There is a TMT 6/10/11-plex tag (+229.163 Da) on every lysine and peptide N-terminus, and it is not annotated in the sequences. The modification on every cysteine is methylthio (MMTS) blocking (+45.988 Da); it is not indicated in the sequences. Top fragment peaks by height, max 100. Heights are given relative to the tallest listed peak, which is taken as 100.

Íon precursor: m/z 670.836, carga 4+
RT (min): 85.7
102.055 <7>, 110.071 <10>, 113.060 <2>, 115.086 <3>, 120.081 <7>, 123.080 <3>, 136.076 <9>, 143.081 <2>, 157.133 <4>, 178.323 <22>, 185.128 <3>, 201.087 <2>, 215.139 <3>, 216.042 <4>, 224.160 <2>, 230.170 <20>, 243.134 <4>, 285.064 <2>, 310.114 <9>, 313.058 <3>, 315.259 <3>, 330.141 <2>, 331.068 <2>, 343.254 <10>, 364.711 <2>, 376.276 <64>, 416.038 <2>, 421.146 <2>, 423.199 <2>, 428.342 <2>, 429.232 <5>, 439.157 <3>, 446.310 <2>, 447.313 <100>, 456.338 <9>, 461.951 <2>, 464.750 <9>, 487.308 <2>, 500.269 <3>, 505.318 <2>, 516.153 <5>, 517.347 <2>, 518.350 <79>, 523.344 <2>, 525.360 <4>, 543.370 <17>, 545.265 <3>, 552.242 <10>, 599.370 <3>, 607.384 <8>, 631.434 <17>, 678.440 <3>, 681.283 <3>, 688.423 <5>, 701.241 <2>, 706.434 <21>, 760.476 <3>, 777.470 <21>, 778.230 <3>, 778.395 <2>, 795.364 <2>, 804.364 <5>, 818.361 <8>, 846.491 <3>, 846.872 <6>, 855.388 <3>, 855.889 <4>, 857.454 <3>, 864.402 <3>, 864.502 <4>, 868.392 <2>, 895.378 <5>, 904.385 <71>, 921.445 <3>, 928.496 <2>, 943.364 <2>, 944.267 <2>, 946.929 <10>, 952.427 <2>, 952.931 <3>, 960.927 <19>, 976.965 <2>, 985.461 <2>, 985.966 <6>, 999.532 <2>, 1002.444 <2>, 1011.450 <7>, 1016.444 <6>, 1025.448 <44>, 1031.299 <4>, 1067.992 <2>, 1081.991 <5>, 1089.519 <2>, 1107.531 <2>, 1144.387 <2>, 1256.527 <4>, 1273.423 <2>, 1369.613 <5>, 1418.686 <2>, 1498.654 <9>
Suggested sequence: LLSYASY(+79.97)CIEHGDLELAAK [confident]
Formula: C111[13C]8H189N24[15N]2O37PS2 | Calculated monoisotopic mass: 2679.3095 Da | Explained intensity: 78% | Backbone bonds with an ion: 18 of 18 | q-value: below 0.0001 | Organism: Mus musculus | Stretches of unproven order: none
Peak assignments:
102.055 imm. E
110.071 imm. H
115.086 AA-CO internal
136.076 imm. Y
143.081 AA internal
157.133 LA-CO internal
185.128 LA internal
215.139 IE-CO internal
216.042 imm. Y(ph)
224.160 y2²⁺
230.170 tag ion
243.134 IE internal
310.114 HGD internal
313.058 SY(+79.97)-H2O internal
315.259 a1
331.068 SY(+79.97) internal
343.254 b1
376.276 y1
423.199 HGDL internal
428.342 a2
439.157 EHGD internal
447.313 y2
456.338 b2
518.350 y3
525.360 b3-H2O
543.370 b3
631.434 y4
678.440 a4
688.423 b4-H2O
706.434 b4
760.476 y5
777.470 b5
778.395 y12-H2O²⁺
818.361 b11²⁺
846.491 b6-H2O
846.872 b12²⁺
864.502 b6
895.378 b13-H2O²⁺
904.385 b13²⁺
952.427 y14²⁺
952.931 y14²⁺ M+1
960.927 b14²⁺
1016.444 b15-H2O²⁺
1025.448 b15²⁺
1081.991 b16²⁺
1089.519 b7-H2O
1107.531 b7
1256.527 b8
1369.613 b9
1498.654 b10

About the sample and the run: The sample was taken from Mus musculus. Tissue proteins extracted, trypsin digested, TMT 10-plex labeled and pooled; acetyl-lysine immunoaffinity enrichment, then TiO2 phosphopeptide enrichment of flow-through; 2D nanoLC-MS/MS on Dionex UltiMate 3000 with Orbitrap Fusion Lumos, MS2 quantification. The sample: strain: C57BL/6J; material: quadriceps muscle; extract: TiO2 phosphopeptide enrichment (acetyl-lysine flow-through); sex: male; mixed groups: young, aged, aged + Corylin, pooled reference. Proteolysis was carried out with trypsin. Instrument | Orbitrap Fusion Lumos.